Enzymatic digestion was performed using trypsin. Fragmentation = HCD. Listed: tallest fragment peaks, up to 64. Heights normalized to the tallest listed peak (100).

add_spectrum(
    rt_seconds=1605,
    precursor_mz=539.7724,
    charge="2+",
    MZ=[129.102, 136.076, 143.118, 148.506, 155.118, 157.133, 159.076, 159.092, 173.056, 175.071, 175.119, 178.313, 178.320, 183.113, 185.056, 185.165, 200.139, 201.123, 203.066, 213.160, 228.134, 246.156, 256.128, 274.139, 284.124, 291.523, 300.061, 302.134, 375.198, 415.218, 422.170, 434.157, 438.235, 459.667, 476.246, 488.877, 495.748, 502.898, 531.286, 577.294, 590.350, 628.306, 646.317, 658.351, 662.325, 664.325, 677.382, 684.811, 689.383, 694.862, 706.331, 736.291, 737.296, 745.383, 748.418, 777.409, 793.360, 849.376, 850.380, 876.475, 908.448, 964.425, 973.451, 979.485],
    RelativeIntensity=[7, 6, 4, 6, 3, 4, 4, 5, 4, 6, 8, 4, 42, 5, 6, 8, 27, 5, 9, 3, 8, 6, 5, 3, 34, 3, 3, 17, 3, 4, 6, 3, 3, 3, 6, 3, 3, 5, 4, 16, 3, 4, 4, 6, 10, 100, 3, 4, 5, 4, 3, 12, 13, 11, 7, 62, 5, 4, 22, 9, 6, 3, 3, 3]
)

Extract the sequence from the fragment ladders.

Precursor m/z 539.7724, charge 2+, neutral mass 1077.530 Da.

y fragments, read from the C-terminus, starting with one water and one proton (19.018):
y1 175.119: +156.101 = R
y2 246.156: +71.037 = A
y3 375.198: +129.042 = E
y4 476.246: +101.048 = T
y5 577.294: +101.048 = T
y6 664.325: +87.031 = S
y7 777.409: +113.084 = L/I
y8 876.475: +99.066 = V
The whole peptide (MH+) lies 202.06 above the last y ion, matching tentatively A + M, or D + S, order unknown

The b series goes from the N-terminus, and its starting value is a proton (1.007):
b2 203.066: +202.059 = tentatively A + M, or D + S, order unknown
b3 302.134: +99.068 = V
b4 415.218: +113.084 = L/I

That gives <202.059>VLSTTEAR; these steps do not settle the rest. L stands for leucine or isoleucine, which have the same mass.

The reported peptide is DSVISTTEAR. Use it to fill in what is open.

Gap 202.059 -> DS (202.059)
Its calculated mass is 1077.530 Da, and the precursor gives 1077.530.

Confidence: 99%
Annotated peaks: 664.325: y_6, 777.409: y_7, 284.124: b_3-H2O, 302.134: b_3, 577.294: y_5, 876.475: y_8, 203.066: b_2, 185.165: int VI-CO, 175.119: y_1, 246.156: y_2, 476.246: y_4, 175.071: a_2, 185.056: b_2-H2O, 201.123: int IS, 183.113: int IS-H2O, 646.317: y_6-H2O, 415.218: b_4, 375.198: y_3, 274.139: a_3, 213.160: int VI